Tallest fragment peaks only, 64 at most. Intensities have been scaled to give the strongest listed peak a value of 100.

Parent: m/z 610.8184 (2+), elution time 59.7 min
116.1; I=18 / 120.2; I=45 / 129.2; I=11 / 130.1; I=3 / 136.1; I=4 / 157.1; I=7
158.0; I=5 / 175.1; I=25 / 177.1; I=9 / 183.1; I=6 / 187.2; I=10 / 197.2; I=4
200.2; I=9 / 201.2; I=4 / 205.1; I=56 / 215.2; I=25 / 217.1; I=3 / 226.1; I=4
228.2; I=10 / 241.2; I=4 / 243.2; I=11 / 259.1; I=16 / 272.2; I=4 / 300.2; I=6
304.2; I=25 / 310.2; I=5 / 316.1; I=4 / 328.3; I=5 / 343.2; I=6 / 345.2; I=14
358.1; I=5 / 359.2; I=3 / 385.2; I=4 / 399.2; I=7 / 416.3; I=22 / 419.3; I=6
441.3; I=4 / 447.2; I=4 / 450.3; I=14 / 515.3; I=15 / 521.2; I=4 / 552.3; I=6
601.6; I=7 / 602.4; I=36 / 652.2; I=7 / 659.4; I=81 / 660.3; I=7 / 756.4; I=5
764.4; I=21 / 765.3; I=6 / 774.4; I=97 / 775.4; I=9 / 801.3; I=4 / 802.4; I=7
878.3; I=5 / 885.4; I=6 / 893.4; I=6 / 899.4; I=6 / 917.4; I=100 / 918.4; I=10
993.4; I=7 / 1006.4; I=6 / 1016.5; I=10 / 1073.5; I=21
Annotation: 157.1 (y(1)-H2O); 175.1 (y(1)); 177.1 (a(2)); 187.2 (b(2)-H2O); 205.1 (b(2)); 304.2 (b(3)); 328.3 (y(3)-NH3); 345.2 (y(3)); 399.2 (y(4)-NH3); 416.3 (y(4)); 419.3 (a(4)); 447.2 (b(4)); 450.3 (y(9)-H2O++); 515.3 (y(5)); 602.4 (y(6)); 659.4 (y(7)); 660.3 (y(7) M+1); 756.4 (y(8)-H2O); 774.4 (y(8)); 775.4 (y(8) M+1); 899.4 (y(9)-H2O); 917.4 (y(9)); 918.4 (y(9) M+1); 1016.5 (y(10)); 1073.5 (y(11))
Peptide candidates:
1) FGVE(+14.02)DGSVAGLR, probability 90%
Molecular formula: C53H85N15O18
Monoisotopic mass: 1219.6197 Da
Share of listed intensity explained: 66%

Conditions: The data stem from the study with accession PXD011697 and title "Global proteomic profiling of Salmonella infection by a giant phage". Sampled organism(s): Salmonella phage SPN3US. Sample details: material: cells; medium: M9CA medium with glucose. The protease here was trypsin. What were the spectra measured on? Orbitrap Fusion Lumos. Fragment masses are of low resolution, good to about 0.5 m/z.